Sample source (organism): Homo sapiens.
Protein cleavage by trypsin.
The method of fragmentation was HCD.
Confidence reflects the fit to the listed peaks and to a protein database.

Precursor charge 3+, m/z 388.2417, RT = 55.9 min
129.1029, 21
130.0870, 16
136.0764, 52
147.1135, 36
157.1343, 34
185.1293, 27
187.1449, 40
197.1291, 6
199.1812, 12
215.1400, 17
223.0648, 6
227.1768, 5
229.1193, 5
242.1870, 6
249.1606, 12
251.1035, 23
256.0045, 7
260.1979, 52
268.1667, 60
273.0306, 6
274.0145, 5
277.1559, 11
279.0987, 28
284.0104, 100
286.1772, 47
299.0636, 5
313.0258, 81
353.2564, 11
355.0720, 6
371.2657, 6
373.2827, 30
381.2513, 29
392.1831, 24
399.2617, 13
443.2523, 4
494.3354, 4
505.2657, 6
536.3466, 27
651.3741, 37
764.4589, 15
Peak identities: y1-H2O 129.1029; y1-NH3 130.0870; imm Y 136.0764; y1 147.1135; a2 157.1343; b2 185.1293; y3++ 187.1449; int LT-H2O 197.1291; int LL-CO 199.1812; int LT 215.1400; int LL 227.1768; int LD 229.1193; y2-H2O 242.1870; int YL-CO 249.1606; int DY-CO 251.1035; y2 260.1979; b3-H2O 268.1667; int YL 277.1559; int DY 279.0987; b3 286.1772; a4 371.2657; y3 373.2827; b4-H2O 381.2513; int LDY 392.1831; b4 399.2617; int TLLD 443.2523; b5-H2O 494.3354; int LLDY 505.2657; y4 536.3466; y5 651.3741; y6 764.4589
Match: ALTLLDYLLK
Estimated confidence: 50%
Next best: ALTLLDYLIK, probability 50%
I/L variants: identical fragment masses.